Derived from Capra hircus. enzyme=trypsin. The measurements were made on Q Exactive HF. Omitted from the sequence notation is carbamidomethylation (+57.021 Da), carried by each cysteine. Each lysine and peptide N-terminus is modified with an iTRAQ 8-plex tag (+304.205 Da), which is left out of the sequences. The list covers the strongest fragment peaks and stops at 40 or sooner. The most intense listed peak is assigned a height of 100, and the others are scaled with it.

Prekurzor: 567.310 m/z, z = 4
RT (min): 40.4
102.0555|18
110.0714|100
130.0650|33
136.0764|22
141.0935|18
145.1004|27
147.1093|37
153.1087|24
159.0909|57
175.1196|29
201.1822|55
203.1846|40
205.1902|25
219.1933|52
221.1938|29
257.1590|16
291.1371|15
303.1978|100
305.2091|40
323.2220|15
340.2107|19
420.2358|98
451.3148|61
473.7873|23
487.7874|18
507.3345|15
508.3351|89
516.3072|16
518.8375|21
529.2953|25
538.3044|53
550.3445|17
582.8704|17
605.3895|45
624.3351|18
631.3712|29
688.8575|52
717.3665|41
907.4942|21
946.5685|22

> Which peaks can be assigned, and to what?
* 451.31 = y1 +K
* 508.34 = y2 +G
* 605.39 = y3 +P
* 303.20 = y3^2
* 420.24 = b1 +N(deam)
* 487.79 = b6^2
* 538.30 = b7^2 +T
* 688.86 = b9^2 +WD
* 717.37 = b10^2 +G
* 529.30 = b7-H2O^2
* 159.09 = imm W
* 305.21 = whole tag

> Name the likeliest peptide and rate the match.
N(deam)RPTSITWDGLDPGK
Assignment confidence: near certain
Close rivals: none

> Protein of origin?
Phosphatidylethanolamine-binding protein 1 (A0A8C2RCS8), residues 48 to 62; number of other genes with the same peptide: 3.

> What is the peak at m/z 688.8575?
The ion observed at m/z 688.8575 is b9^2. It represents the first 9 residues (NRPTSITWD), charge 2+.

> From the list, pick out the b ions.
b1, b6, b7, b9 and b10.

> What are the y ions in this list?
y1, y2 and y3.